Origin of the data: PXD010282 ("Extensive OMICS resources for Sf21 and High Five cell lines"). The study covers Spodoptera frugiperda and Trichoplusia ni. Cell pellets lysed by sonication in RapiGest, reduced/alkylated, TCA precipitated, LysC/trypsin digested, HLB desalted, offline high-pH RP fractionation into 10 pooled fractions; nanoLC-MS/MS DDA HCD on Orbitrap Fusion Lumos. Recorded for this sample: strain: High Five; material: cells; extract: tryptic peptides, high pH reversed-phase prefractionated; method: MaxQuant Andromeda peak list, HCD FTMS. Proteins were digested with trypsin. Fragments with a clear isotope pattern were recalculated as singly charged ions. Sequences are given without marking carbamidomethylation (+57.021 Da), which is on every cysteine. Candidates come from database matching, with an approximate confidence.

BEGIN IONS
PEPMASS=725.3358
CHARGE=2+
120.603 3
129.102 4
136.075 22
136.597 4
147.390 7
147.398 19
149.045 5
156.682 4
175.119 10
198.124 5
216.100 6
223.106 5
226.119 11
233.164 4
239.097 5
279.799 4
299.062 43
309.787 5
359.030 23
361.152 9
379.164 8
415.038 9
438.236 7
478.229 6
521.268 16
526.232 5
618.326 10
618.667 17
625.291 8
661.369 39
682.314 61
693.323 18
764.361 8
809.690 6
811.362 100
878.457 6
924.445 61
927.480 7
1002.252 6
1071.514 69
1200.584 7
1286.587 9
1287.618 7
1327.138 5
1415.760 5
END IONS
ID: YSQFIEGFSSER
Match probability: 99%
Modifications: none; Error: -0.1 ppm; Share of listed intensity explained: 54%; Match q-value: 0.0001; Source protein: Formin-binding protein 4-like (LOC113505807, A0A7E5WWB1); Protein's organism: Trichoplusia ni; Measured neutral mass: 1448.657 Da
Explained peaks:
  136.08 imm Y
  175.12 y(1)
  216.10 internal SQ
  223.11 a(2)
  361.15 b(3)-H2O
  379.16 b(3)
  478.23 y(4)
  526.23 b(4)
  625.29 y(5)
  682.31 y(6)
  811.36 y(7)
  924.45 y(8)
  1071.51 y(9)
  1286.59 y(11)